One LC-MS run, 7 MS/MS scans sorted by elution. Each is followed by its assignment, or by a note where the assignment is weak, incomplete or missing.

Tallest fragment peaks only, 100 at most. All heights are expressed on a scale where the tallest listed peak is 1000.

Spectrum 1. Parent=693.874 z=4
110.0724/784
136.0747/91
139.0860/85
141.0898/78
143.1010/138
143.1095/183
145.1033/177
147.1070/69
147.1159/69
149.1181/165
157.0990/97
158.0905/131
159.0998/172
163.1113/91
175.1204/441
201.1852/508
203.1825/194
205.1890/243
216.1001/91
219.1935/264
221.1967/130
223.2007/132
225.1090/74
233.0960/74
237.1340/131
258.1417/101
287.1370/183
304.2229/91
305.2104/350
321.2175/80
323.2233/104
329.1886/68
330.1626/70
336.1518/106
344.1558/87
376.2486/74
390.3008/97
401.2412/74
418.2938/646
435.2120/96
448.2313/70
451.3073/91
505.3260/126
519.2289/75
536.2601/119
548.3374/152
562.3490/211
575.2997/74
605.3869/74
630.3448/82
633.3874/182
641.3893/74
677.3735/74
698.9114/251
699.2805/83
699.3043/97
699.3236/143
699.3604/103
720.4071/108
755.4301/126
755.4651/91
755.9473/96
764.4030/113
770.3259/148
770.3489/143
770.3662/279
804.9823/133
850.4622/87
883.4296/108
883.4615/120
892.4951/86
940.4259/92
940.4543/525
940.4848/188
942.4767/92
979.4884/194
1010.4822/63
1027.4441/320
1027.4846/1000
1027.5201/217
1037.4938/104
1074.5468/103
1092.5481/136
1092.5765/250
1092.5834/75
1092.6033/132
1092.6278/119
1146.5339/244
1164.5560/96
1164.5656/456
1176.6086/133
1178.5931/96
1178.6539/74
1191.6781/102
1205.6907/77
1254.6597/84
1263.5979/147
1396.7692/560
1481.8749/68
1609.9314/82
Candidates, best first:
#1 [+304.2054]-ISGASEK[+304.2054]DIVHSGLAYTMER	confident, 99%
Observed mass: 2771.467 Da
What each peak is: y1+ at 175.1204; y4+ at 536.2601; y5+ at 699.3043; y6+ at 770.3489; y7+ at 883.4296; y8+ at 940.4543; y9+ at 1027.4846; y10+ at 1164.5560; y11+ at 1263.5979; b1+ at 418.2938; b2+ at 505.3260; b3+ at 562.3490; b4+ at 633.3874; b5+ at 720.4071; b7++ at 641.3893; b8+ at 1396.7692; b8++ at 698.9114; b9++ at 755.4301; b10++ at 804.9823; y1-NH3+ at 158.0905; y2-NH3+ at 287.1370; y4-NH3+ at 519.2289; y10-H2O+ at 1146.5339; a1+ at 390.3008; a4+ at 605.3869; internal TM at 233.0960; internal VH at 237.1340; internal AYT at 336.1518; internal K[+304.2054]D at 548.3374; internal EK[+304.2054]D at 677.3735; internal SEK[+304.2054]D at 764.4030; imm. H at 110.0724; imm. Y at 136.0747; whole tag at 305.2104

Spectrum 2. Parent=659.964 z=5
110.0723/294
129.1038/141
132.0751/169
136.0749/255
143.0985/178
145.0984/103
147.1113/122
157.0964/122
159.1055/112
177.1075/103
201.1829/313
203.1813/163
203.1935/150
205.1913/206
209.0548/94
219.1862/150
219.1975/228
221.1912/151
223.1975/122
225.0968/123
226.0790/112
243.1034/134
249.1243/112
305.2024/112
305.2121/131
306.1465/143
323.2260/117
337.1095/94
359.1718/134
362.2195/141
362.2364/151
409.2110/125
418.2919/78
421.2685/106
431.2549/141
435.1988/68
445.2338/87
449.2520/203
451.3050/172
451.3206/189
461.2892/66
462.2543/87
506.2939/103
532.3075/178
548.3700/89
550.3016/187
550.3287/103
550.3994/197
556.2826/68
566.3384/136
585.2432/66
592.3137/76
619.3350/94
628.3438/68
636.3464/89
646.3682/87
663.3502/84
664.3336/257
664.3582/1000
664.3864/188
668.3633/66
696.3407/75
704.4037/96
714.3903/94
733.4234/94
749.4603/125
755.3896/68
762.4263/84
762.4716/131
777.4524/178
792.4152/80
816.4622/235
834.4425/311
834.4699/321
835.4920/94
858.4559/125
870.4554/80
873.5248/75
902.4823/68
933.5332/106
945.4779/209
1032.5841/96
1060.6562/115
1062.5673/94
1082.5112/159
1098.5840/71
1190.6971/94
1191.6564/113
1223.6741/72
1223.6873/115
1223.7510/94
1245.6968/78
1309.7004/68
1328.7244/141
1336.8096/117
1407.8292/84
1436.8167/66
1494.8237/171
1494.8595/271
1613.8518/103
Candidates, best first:
#1 [+304.2054]-GSTNLGVNQAGFTLHSAIYAARPDVK[+304.2054]	confident, 99%
Observed mass: 3294.784 Da
What each peak is: y1+ at 451.3206; y4+ at 762.4716; y7+ at 1060.6562; y8+ at 1223.6873; y9+ at 1336.8096; y10+ at 1407.8292; y10++ at 704.4037; y11+ at 1494.8595; y12++ at 816.4622; b1+ at 362.2364; b4+ at 664.3582; b5+ at 777.4524; b6+ at 834.4699; b7+ at 933.5332; b2-H2O+ at 431.2549; b3-H2O+ at 532.3075; a2+ at 421.2685; internal GFT at 306.1465; imm. H at 110.0723; imm. Y at 136.0749; whole tag at 305.2121

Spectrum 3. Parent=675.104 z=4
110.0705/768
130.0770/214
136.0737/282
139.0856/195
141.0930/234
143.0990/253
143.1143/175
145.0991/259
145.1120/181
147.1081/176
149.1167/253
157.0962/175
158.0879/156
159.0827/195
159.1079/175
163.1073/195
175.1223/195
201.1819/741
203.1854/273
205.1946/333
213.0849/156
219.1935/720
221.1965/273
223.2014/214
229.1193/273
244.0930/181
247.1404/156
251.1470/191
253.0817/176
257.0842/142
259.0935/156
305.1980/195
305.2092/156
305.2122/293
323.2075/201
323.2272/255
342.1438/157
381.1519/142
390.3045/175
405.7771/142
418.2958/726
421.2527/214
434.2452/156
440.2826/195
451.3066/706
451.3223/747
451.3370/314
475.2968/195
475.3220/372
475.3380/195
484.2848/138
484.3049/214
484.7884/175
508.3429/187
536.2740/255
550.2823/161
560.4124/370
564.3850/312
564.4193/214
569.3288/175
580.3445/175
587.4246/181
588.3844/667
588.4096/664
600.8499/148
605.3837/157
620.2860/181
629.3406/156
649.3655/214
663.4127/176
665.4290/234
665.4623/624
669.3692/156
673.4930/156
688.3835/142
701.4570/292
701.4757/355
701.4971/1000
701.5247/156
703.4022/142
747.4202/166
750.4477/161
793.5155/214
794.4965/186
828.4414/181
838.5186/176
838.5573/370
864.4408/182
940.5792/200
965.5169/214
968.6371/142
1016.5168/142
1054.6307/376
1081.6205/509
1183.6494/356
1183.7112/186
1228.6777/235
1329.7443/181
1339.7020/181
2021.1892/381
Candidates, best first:
#1 [+304.2054]-MK[+304.2054]PM[+15.9949]EGSALYTGSALDFVR	possible, 55%
#2 [+304.2054]-M[+15.9949]K[+304.2054]PMEGSALYTGSALDFVR	unlikely, 35%
Positional isomers that this scan does not fully resolve.
Observed mass: 2696.387 Da
What each peak is for the leading candidate: y1+ at 175.1223; y3+ at 421.2527; y4+ at 536.2740; y5+ at 649.3655; y8+ at 864.4408; y9+ at 965.5169; b14-NH3++ at 1016.5168; imm. Y at 136.0737; whole tag at 305.2122

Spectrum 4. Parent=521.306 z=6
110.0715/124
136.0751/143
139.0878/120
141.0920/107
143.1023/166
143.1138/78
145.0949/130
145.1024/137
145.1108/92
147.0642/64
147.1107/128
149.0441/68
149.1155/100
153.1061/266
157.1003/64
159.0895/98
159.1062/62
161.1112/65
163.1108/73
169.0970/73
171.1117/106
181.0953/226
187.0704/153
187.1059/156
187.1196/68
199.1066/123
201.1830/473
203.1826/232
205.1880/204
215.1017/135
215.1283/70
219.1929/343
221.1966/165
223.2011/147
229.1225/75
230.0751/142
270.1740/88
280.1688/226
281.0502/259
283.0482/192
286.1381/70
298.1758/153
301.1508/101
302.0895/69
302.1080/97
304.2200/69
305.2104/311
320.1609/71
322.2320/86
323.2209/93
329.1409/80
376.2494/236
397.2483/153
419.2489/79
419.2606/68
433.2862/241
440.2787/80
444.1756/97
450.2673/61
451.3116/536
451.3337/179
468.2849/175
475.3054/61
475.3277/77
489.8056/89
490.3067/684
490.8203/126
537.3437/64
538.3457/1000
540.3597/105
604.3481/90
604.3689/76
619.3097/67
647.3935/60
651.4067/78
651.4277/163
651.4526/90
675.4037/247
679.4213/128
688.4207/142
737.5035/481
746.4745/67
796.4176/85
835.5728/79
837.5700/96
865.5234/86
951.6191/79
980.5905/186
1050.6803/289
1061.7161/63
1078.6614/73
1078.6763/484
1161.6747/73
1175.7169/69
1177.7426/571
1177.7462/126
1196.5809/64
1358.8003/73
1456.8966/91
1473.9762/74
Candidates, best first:
#1 [+304.2054]-K[+304.2054]QNVVPTVVAVGGDVDADVLSK[+304.2054]	probable, 90%
Observed mass: 3121.792 Da
What each peak is: y1+ at 451.3116; y2+ at 538.3457; y3+ at 651.4277; y5+ at 865.5234; b1+ at 737.5035; b2++ at 433.2862; b3++ at 490.3067; b4+ at 1078.6763; b5+ at 1177.7462; b7++ at 688.4207; b7-NH3+ at 1358.8003; b7-H2O++ at 679.4213; b8-H2O+ at 1456.8966; a2+ at 837.5700; a3+ at 951.6191; a4+ at 1050.6803; internal GGD at 230.0751; internal VDA at 286.1381; internal VPT at 298.1758; internal VGGD at 329.1409; whole tag at 305.2104

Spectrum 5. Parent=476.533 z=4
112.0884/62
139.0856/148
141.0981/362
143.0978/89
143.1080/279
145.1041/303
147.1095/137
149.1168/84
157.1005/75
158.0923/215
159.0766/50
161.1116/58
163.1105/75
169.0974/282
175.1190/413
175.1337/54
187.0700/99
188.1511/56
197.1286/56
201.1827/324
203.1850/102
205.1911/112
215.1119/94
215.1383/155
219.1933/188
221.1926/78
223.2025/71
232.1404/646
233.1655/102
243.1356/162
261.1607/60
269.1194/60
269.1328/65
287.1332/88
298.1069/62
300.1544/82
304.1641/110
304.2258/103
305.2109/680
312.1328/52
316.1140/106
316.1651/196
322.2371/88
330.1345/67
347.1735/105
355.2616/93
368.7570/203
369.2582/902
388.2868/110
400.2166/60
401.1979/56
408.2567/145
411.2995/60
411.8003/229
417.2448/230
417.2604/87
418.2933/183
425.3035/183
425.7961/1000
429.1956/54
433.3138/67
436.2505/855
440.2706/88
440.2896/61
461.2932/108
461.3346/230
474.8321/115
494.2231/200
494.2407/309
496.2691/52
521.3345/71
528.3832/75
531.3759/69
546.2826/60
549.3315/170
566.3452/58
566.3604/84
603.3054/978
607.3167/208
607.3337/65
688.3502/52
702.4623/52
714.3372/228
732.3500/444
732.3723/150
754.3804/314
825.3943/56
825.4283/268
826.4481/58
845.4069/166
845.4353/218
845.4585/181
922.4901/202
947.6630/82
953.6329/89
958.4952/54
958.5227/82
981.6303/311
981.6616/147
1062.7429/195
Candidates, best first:
#1 [+304.2054]-MLK[+304.2054]PAFIFDGR	confident, 99%
Observed mass: 1902.103 Da
What each peak is: y1+ at 175.1190; y2+ at 232.1404; y3+ at 347.1735; y4+ at 494.2407; y5+ at 607.3167; y5++ at 304.1641; y6+ at 754.3804; y7+ at 825.4283; y8+ at 922.4901; b1+ at 436.2505; b2+ at 549.3315; b3+ at 981.6303; y1-NH3+ at 158.0923; y2-NH3+ at 215.1119; y3-NH3+ at 330.1345; b5-H2O++ at 566.3604; a1+ at 408.2567; a2+ at 521.3345; a3+ at 953.6329; internal PAF at 316.1651; imm. R-NH3 at 112.0884; whole tag at 305.2109

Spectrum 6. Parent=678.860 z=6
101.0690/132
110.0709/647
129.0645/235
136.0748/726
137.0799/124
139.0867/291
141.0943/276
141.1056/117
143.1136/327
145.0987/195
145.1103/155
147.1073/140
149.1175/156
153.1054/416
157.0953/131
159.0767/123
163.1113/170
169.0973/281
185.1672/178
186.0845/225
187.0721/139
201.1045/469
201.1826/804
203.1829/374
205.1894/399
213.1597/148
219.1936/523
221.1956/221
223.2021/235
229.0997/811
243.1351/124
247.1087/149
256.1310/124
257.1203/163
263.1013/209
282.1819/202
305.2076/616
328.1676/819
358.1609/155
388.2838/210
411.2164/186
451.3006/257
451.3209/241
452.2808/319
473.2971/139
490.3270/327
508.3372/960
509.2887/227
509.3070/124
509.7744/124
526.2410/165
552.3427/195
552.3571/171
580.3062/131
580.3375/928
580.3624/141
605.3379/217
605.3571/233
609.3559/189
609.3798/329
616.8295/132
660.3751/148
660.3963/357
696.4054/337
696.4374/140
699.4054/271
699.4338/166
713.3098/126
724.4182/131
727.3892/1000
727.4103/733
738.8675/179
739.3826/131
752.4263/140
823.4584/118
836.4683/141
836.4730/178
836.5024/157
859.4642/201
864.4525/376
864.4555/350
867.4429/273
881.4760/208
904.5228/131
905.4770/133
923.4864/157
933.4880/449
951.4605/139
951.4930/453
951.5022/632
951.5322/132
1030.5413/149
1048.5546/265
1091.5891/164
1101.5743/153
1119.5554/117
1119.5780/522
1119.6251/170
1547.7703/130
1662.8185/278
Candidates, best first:
#1 [+304.2054]-FGAFHSPALEDADFDGK[+304.2054]PMVLVAGQYSTGK[+304.2054]	confident, 99%
Observed mass: 4067.116 Da
What each peak is: y1+ at 451.3209; y2+ at 508.3372; y3+ at 609.3798; y14+++ at 696.4054; b1+ at 452.2808; b2+ at 509.3070; b3+ at 580.3375; b4+ at 727.4103; b5+ at 864.4555; b6+ at 951.5022; b7+ at 1048.5546; b8+ at 1119.5780; b9++ at 616.8295; b11++ at 738.8675; b12+ at 1547.7703; b13+ at 1662.8185; y2-H2O+ at 490.3270; b6-H2O+ at 933.4880; b7-H2O+ at 1030.5413; b8-H2O+ at 1101.5743; a3+ at 552.3427; a4+ at 699.4054; a5+ at 836.4683; a8+ at 1091.5891; internal PAL at 282.1819; internal PMV at 328.1676; internal LED at 358.1609; internal DGK[+304.2054] at 605.3571; internal FDGK[+304.2054] at 752.4263; imm. Q at 101.0690; imm. H at 110.0709; imm. Y at 136.0748; imm. Y isotope at 137.0799

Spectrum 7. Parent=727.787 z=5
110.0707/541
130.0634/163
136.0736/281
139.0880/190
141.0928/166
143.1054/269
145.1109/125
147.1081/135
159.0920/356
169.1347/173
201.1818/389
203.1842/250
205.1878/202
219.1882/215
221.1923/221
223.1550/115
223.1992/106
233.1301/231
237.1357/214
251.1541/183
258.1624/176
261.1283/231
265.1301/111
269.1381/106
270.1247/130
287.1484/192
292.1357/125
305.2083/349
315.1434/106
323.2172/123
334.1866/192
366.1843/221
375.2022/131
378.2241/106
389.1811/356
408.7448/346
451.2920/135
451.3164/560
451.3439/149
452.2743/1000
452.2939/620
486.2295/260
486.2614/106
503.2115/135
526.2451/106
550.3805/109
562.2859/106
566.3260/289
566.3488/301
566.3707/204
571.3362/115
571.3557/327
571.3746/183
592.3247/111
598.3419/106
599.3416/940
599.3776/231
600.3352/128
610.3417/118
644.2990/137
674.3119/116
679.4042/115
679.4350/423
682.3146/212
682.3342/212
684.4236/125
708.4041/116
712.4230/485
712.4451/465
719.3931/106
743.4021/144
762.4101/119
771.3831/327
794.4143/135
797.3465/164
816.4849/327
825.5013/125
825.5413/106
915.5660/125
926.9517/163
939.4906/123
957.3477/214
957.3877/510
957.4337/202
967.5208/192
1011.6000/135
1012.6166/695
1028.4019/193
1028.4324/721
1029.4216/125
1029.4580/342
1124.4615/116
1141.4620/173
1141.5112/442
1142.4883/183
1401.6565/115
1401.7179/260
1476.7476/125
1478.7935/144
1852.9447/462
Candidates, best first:
#1 [+304.2054]-FFIIAC[+57.0215]DRPQQGDPPYQWVPVHLDK[+304.2054]	probable, 90%
Observed mass: 3633.899 Da
What each peak is: y1+ at 451.3164; y2+ at 566.3488; y3+ at 679.4350; y4+ at 816.4849; y4++ at 408.7448; y5+ at 915.5660; y6+ at 1012.6166; b1+ at 452.2743; b2+ at 599.3416; b3+ at 712.4230; b4+ at 825.5013; b13+ at 1852.9447; b13++ at 926.9517; b21-NH3++ at 1401.7179; a2+ at 571.3557; internal PVH at 334.1866; internal PYQ at 389.1811; internal PPYQ at 486.2295; internal PPYQWV at 771.3831; imm. H at 110.0707; imm. Y at 136.0736; imm. W at 159.0920

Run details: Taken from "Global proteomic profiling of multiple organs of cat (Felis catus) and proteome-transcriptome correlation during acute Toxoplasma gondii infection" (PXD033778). The sample was taken from Felis catus. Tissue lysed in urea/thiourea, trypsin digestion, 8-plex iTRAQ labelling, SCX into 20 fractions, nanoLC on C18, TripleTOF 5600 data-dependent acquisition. Digest: trypsin. MS instrument: TripleTOF 5600.